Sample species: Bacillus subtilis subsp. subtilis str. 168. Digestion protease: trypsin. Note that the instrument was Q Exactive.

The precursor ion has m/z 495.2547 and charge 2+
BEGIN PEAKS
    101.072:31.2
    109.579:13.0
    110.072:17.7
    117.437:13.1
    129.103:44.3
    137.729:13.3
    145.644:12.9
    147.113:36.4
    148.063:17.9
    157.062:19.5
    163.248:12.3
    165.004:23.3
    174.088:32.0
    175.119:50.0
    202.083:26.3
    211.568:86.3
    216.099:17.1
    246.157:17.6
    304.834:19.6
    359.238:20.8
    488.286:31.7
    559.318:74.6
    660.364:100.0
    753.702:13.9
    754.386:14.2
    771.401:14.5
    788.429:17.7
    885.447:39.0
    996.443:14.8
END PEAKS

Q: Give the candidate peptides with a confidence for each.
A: NSQTAEIAR
Reliability: 0.99

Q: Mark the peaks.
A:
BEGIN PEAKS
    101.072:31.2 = immonium Q
    109.579:13.0 = ?
    110.072:17.7 = ?
    117.437:13.1 = ?
    129.103:44.3 = ?
    137.729:13.3 = ?
    145.644:12.9 = ?
    147.113:36.4 = ?
    148.063:17.9 = ?
    157.062:19.5 = ?
    163.248:12.3 = ?
    165.004:23.3 = ?
    174.088:32.0 = a2
    175.119:50.0 = y1
    202.083:26.3 = b2
    211.568:86.3 = ?
    216.099:17.1 = int. SQ
    246.157:17.6 = y2
    304.834:19.6 = ?
    359.238:20.8 = y3
    488.286:31.7 = y4
    559.318:74.6 = y5
    660.364:100.0 = y6
    753.702:13.9 = ?
    754.386:14.2 = ?
    771.401:14.5 = y7-NH3
    788.429:17.7 = y7
    885.447:39.0 = ?
    996.443:14.8 = ?
END PEAKS

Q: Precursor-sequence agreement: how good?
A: Referenced to the computed m/z of 495.2542, the error is +1.1 ppm.

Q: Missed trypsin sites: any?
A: Zero.

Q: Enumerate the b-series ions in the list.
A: b2.